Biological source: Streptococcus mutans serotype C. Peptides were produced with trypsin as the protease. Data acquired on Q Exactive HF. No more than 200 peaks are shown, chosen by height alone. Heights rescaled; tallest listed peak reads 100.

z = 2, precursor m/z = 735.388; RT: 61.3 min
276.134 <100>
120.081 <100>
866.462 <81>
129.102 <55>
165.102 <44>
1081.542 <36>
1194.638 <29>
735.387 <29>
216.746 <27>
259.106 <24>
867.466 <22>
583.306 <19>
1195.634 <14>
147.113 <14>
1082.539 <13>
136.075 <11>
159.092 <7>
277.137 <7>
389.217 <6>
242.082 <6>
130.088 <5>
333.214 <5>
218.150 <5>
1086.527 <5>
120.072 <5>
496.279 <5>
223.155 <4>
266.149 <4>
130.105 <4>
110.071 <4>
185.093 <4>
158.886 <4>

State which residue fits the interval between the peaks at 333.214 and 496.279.
The distance between the peaks is 163.065, which fits the residue mass of tyrosine (Y), 163.063.

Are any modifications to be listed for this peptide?
Negative.

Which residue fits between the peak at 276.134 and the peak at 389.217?
With a residue mass of 113.084, leucine or isoleucine (L/I) matches the gap of 113.083.

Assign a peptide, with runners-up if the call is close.
FQISQPSVSYSVK
Assignment confidence: high, 99%

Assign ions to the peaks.
b2 = 276.134, imm. F = 120.081, y8 = 866.462, y1-H2O = 129.102, y10 = 1081.542, y11 = 1194.638, p^2 = 735.387, b2-NH3 = 259.106, y8 iso1 = 867.466, y5 = 583.306, y11 iso1 = 1195.634, y1 = 147.113, y10 iso1 = 1082.539, imm. Y = 136.075, b2 iso1 = 277.137, b3 = 389.217, y1-NH3 = 130.088, y3 = 333.214, y4 = 496.279, y1-H2O iso1 = 130.105, PS internal = 185.093

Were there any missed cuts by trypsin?
Zero.

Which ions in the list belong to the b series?
b2 and b3.